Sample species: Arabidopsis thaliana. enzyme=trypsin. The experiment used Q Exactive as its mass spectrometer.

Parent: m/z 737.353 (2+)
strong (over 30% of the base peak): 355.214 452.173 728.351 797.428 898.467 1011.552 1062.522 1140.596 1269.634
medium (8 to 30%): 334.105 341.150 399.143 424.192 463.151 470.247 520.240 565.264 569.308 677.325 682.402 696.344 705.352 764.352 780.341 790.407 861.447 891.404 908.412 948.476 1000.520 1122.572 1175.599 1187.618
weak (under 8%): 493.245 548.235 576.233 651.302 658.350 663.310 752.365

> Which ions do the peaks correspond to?
y3 355.214; y5 569.308; y7 797.428; y8 898.467; y9 1011.552; y10 1140.596; y11 1269.634; b3 334.105; b4 463.151; b5 576.233; y10-H2O 1122.572; precursor-CH4SO^2+ 705.352; precursor-H2O^2+ 728.351

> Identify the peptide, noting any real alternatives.
GM[Oxidation]EELTDIVDHAK
Estimated confidence: 99%
Another precursor seems to contribute: IGQLNSAIDNVSSR/2 at m/z 737.39, with y6 677.325; y7 790.407; y8 861.447; y9 948.476; y10 1062.522